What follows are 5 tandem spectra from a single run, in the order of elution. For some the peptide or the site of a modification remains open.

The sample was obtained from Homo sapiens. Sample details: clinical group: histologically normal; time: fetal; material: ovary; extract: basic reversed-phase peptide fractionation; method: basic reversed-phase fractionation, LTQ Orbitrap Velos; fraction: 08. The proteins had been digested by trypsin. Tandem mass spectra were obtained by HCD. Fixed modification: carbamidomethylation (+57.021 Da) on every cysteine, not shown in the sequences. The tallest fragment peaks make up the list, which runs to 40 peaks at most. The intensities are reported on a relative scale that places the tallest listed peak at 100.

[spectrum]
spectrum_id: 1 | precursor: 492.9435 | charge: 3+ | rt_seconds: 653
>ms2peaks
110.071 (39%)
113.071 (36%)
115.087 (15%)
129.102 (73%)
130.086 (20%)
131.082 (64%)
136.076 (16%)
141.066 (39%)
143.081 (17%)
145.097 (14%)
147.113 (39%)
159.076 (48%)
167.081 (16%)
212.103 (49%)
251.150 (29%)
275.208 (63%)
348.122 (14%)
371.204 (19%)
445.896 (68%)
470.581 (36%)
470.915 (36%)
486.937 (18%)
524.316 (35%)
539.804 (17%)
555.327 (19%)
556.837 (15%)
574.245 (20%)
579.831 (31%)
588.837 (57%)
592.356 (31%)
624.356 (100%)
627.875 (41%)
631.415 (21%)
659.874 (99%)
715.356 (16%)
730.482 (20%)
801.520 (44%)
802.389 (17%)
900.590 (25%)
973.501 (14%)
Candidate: GTAAEM[+15.9949]VAVKLDKK
How sure: almost certain
Monoisotopic mass: 1475.8018 Da; Protein: Sec1 family domain-containing protein 1 (SCFD1, Q8WVM8); Location: 215-228
Assignments:
| m/z | ion |
|---|---|
| 115.087 | int. AA-CO |
| 129.102 | y1-H2O |
| 130.086 | y1-NH3 |
| 131.082 | a2 |
| 141.066 | b2-H2O |
| 143.081 | int. AA |
| 147.113 | y1 |
| 159.076 | b2 |
| 212.103 | b3-H2O |
| 275.208 | y2 |
| 348.122 | int. AEM[+15.9949] |
| 486.937 | parent-H2O³⁺ |
| 524.316 | y9²⁺ |
| 556.837 | y10-CH4SO²⁺ |
| 579.831 | y10-H2O²⁺ |
| 588.837 | y10²⁺ |
| 592.356 | y11-CH4SO²⁺ |
| 624.356 | y11²⁺ |
| 627.875 | y12-CH4SO²⁺ |
| 631.415 | y5 |
| 659.874 | y12²⁺ |
| 730.482 | y6 |
| 801.520 | y7 |
| 900.590 | y8 |

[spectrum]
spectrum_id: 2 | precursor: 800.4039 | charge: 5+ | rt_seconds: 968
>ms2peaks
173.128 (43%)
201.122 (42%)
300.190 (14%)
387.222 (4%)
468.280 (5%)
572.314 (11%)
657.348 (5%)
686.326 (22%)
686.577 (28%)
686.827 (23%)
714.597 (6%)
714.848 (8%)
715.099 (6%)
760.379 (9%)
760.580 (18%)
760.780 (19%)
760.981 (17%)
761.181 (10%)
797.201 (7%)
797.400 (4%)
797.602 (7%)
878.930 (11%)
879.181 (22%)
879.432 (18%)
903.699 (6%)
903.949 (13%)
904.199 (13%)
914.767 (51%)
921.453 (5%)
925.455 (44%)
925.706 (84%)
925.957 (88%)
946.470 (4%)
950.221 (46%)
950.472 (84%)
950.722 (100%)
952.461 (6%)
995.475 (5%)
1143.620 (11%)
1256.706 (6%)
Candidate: SLVSVTKEGLELPEDEEEKKKM[+15.9949]EESKAKFENLCK
How sure: about even
Assignments:
| m/z | ion |
|---|---|
| 173.128 | a2 |
| 201.122 | b2 |
| 300.190 | b3 |
| 387.222 | b4 |
| 468.280 | b5-H2O |
| 572.314 | b11²⁺ |
| 760.379 | y32⁵⁺ |
| 760.580 | y32⁵⁺ M+1 |
| 760.780 | y32⁵⁺ M+2 |
| 760.981 | y32⁵⁺ M+3 |
| 879.432 | y14²⁺ |
| 914.767 | y22³⁺ |
| 921.453 | y7-NH3 |
| 925.455 | b24³⁺ |
| 952.461 | y23³⁺ |
| 995.475 | y24³⁺ |
| 1143.620 | b11 |
| 1256.706 | b12 |

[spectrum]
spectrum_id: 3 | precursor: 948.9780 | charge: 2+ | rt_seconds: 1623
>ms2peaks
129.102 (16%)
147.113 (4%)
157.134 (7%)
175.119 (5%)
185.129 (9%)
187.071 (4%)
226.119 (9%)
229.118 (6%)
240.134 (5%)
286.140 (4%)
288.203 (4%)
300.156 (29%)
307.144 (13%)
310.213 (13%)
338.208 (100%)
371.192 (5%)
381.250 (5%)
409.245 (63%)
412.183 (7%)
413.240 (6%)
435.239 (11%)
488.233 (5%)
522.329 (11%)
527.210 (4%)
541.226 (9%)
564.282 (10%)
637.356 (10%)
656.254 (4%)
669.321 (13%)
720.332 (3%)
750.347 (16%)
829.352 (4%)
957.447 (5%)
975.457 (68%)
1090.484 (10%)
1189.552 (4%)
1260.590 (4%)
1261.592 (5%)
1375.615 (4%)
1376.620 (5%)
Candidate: [-17.0265]-QLLALDAVDPQGEEKCK
How sure: almost certain
Monoisotopic mass: 1895.9299 Da; Protein: BAG family molecular chaperone regulator 5 (BAG5, Q9UL15); Location: 405-421
Assignments:
| m/z | ion |
|---|---|
| 129.102 | y1-H2O |
| 147.113 | y1 |
| 157.134 | int. LA-CO |
| 185.129 | int. LA |
| 187.071 | int. DA |
| 226.119 | int. PQ |
| 229.118 | int. LD |
| 286.140 | int. DAV |
| 300.156 | int. ALD |
| 307.144 | y2 |
| 310.213 | a3 |
| 338.208 | b3 |
| 371.192 | int. ALDA |
| 381.250 | a4 |
| 409.245 | b4 |
| 412.183 | int. PQGE |
| 413.240 | int. LALD |
| 435.239 | y3 |
| 488.233 | y8²⁺ |
| 522.329 | b5 |
| 541.226 | int. PQGEE |
| 564.282 | y4 |
| 637.356 | b6 |
| 669.321 | int. PQGEEK |
| 750.347 | y6 |
| 957.447 | y8-H2O |
| 975.457 | y8 |
| 1090.484 | y9 |
| 1189.552 | y10 |
| 1260.590 | y11 |
| 1261.592 | y11 M+1 |
| 1375.615 | y12 |
| 1376.620 | y12 M+1 |

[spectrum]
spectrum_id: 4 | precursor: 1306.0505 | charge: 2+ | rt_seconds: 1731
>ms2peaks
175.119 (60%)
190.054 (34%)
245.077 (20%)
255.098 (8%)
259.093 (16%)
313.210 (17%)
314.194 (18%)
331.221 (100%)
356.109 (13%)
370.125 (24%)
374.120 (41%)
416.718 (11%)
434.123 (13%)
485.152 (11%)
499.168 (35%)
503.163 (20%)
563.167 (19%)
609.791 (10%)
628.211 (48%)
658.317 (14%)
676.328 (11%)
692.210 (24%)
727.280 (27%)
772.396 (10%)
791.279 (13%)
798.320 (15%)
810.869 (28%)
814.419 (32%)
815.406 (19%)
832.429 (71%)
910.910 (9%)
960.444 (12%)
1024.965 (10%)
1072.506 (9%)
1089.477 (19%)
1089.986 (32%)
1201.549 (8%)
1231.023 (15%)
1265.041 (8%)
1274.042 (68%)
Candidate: [+42.0106]-M[+15.9949]EDEEVAESWEEAADSGEIDRR
How sure: highly likely
Monoisotopic mass: 2610.0664 Da; Protein: SUZ RNA-binding domain-containing (SZRD1, Q7Z422); Location: 1-22
Assignments:
| m/z | ion |
|---|---|
| 175.119 | y1 |
| 190.054 | b1 |
| 245.077 | int. ED |
| 255.098 | b2-CH4SO |
| 259.093 | int. EE |
| 313.210 | y2-H2O |
| 314.194 | y2-NH3 |
| 331.221 | y2 |
| 356.109 | int. EDE-H2O |
| 370.125 | b3-CH4SO |
| 374.120 | int. EDE |
| 434.123 | b3 |
| 499.168 | b4-CH4SO |
| 503.163 | int. EDEE |
| 563.167 | b4 |
| 609.791 | y11²⁺ |
| 628.211 | b5-CH4SO |
| 692.210 | b5 |
| 727.280 | b6-CH4SO |
| 791.279 | b6 |
| 798.320 | b7-CH4SO |
| 810.869 | y14²⁺ |
| 814.419 | y7-H2O |
| 815.406 | y7-NH3 |
| 832.429 | y7 |
| 910.910 | y16²⁺ |
| 960.444 | y17²⁺ |
| 1024.965 | y18²⁺ |
| 1072.506 | y10-NH3 |
| 1089.477 | y19²⁺ |
| 1089.986 | y19²⁺ M+1 |
| 1201.549 | y11-NH3 |
| 1274.042 | parent-CH4SO²⁺ |

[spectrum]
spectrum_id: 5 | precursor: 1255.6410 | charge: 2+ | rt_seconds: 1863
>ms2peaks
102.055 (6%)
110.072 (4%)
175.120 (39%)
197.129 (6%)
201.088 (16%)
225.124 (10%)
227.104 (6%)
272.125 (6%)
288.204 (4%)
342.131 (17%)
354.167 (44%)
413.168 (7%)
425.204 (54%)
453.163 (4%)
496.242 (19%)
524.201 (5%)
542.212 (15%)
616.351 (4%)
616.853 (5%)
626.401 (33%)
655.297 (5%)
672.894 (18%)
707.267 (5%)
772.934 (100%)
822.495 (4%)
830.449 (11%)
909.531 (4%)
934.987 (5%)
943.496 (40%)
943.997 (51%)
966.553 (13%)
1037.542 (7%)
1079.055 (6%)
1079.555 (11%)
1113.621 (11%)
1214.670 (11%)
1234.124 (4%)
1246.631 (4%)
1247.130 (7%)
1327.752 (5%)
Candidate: [-17.0265]-QLEAAEPEDAELTFGSGRPQLLR
How sure: almost certain
Monoisotopic mass: 2509.2449 Da; Protein: KN motif and ankyrin repeat domain-containing protein 4 (KANK4, Q5T7N3); Location: 139-161
Assignments:
| m/z | ion |
|---|---|
| 102.055 | immonium E |
| 175.120 | y1 |
| 197.129 | a2 |
| 201.088 | int. EA |
| 225.124 | b2 |
| 227.104 | int. EP |
| 272.125 | int. EAA |
| 288.204 | y2 |
| 342.131 | int. PED |
| 354.167 | b3 |
| 413.168 | int. PEDA |
| 425.204 | b4 |
| 496.242 | b5 |
| 542.212 | int. PEDAE |
| 616.351 | y11²⁺ |
| 616.853 | y11²⁺ M+1 |
| 626.401 | y5 |
| 655.297 | int. PEDAEL |
| 672.894 | y12²⁺ |
| 772.934 | y14²⁺ |
| 822.495 | y7-NH3 |
| 830.449 | y15²⁺ |
| 909.531 | y8-NH3 |
| 934.987 | y17-NH3²⁺ |
| 943.496 | y17²⁺ |
| 943.997 | y17²⁺ M+1 |
| 966.553 | y9-NH3 |
| 1079.055 | y20²⁺ |
| 1079.555 | y20²⁺ M+1 |
| 1113.621 | y10-NH3 |
| 1214.670 | y11-NH3 |
| 1246.631 | parent-H2O²⁺ |
| 1247.130 | parent-NH3²⁺ |
| 1327.752 | y12-NH3 |